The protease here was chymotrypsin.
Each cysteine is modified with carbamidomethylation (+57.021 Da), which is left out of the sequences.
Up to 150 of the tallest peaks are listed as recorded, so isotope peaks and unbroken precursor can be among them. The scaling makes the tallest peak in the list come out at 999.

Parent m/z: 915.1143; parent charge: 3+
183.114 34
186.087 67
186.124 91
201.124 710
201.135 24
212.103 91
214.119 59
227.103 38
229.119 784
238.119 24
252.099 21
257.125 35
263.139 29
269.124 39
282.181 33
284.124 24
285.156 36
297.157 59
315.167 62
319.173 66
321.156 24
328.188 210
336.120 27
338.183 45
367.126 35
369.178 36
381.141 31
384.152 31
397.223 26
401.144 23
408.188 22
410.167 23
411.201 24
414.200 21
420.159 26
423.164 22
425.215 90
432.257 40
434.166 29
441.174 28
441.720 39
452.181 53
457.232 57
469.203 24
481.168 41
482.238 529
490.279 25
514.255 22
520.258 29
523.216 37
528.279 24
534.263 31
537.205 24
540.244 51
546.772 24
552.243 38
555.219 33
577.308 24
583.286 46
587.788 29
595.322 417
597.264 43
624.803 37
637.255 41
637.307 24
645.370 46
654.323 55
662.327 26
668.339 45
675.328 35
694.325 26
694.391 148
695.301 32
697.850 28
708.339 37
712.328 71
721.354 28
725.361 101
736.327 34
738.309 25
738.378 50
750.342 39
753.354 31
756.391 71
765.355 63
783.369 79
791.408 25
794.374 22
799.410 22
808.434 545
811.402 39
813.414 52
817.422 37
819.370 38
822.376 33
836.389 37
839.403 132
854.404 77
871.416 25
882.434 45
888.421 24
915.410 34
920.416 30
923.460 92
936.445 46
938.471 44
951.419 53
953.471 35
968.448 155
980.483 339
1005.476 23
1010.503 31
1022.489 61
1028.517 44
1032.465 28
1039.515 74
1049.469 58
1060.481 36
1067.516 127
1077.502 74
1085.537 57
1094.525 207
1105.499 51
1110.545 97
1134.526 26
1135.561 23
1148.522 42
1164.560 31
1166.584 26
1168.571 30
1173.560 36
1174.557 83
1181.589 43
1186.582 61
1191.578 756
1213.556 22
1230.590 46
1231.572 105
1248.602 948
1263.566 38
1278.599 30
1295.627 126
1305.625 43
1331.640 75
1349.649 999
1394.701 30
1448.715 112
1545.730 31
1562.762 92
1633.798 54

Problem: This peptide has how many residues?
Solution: Residue count: 27.

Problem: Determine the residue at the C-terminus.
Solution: Tyrosine, i.e. Y.

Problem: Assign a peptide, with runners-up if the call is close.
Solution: DLVEGKNGPEAANVTGPNGDNVIGSRY
Confidence: 99%

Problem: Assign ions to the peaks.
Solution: 186.087 int. AN, 186.124 int. GK, 201.124 a2, 212.103 int. PN, 214.119 int. NV, 227.103 int. PE, 229.119 b2, 257.125 int. AAN, 269.124 int. NGP, 284.124 int. GPE, 285.156 int. ANV, 297.157 int. EGK-18, 315.167 int. EGK, 321.156 y2-17, 328.188 b3, 338.183 y2, 369.178 int. PEAA, 384.152 int. PNGD, 397.223 int. KNGP, 401.144 int. NGDN, 408.188 y3-17, 425.215 y3, 457.232 b4, 482.238 y4, 514.255 b5, 520.258 b10(2+), 546.772 b11-18(2+), 577.308 y5-18, 595.322 y5, 597.264 int. PNGDNV, 624.803 y12(2+), 675.328 y13(2+), 694.391 y6, 697.850 b14(2+), 738.378 b7-18, 756.391 b7, 791.408 y7-17, 808.434 y7, 813.414 b8, 882.434 b18(2+), 923.460 y8, 980.483 y9, 1022.489 b10-17, 1039.515 b10, 1077.502 y10-17, 1094.525 y10, 1110.545 b11, 1164.560 b12-17, 1173.560 y11-18, 1174.557 y11-17, 1181.589 b12, 1191.578 y11, 1230.590 y12-18, 1231.572 y12-17, 1248.602 y12, 1278.599 b13-17, 1295.627 b13, 1331.640 y13-18, 1349.649 y13, 1394.701 b14, 1448.715 y14, 1545.730 y15-17, 1562.762 y15, 1633.798 y16

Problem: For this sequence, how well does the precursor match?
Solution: Error +0.1 ppm vs. calculated m/z 915.1142.